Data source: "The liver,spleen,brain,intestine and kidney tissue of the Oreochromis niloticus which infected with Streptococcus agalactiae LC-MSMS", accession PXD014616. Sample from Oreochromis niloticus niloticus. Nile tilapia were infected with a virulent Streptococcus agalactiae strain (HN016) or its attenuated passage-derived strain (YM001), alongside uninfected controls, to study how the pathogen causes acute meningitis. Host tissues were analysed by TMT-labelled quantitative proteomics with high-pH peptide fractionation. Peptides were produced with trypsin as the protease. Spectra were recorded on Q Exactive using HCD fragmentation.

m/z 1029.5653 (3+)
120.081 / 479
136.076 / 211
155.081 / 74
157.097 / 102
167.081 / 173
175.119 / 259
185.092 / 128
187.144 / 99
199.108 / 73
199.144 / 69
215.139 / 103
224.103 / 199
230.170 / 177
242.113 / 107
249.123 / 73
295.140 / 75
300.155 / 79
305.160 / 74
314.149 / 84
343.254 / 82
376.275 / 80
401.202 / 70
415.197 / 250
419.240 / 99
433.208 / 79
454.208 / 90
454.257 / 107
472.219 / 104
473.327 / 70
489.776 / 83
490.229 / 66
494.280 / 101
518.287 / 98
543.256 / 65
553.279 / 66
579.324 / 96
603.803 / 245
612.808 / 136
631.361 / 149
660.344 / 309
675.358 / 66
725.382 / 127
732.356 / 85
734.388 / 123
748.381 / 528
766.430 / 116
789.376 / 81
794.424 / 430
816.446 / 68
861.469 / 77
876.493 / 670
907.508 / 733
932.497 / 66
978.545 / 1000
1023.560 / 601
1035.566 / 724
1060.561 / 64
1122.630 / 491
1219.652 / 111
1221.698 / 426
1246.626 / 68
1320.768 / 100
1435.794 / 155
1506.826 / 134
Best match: [TMT6plex]-LGSGSYLAGPSFTLADVVVFPTVGTVFR
Probability: 99%
PTMs: a TMT 6/10/11-plex tag on the N-terminus
Elemental formula: C142[13C]4H225N32[15N]O40
Calculated monoisotopic mass: 3085.6691 Da
Precursor mass error: +1.6 ppm
Cleavages seen: 16 of 27
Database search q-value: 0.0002
Measured neutral mass: 3085.674 Da
Fragment ions: b8 (978.545); b7 (907.508); b9 (1035.566); y8 (876.493); y9 (1023.560); y10 (1122.630); F immonium (120.081); b6 (794.424); y11 (1221.698); y1 (175.119); Y immonium (136.076); int(GPS-H2O) (224.103); tag ion (230.170); int(PS-H2O) (167.081); y13 (1435.794); b5 (631.361); y14 (1506.826); int(PS) (185.092); a6 (766.430); b11 (1219.652); int(GPS) (242.113); int(TL) (215.139); int(VG) (157.097); y12 (1320.768); int(TL-CO) (187.144); y5 (579.324); b1 (343.254); int(LAD) (300.155); int(PSFT) (433.208); y2-NH3 (305.160); int(GP) (155.081); int(FT) (249.123); int(PT) (199.108); int(TLAD) (401.202); int(VV) (199.144)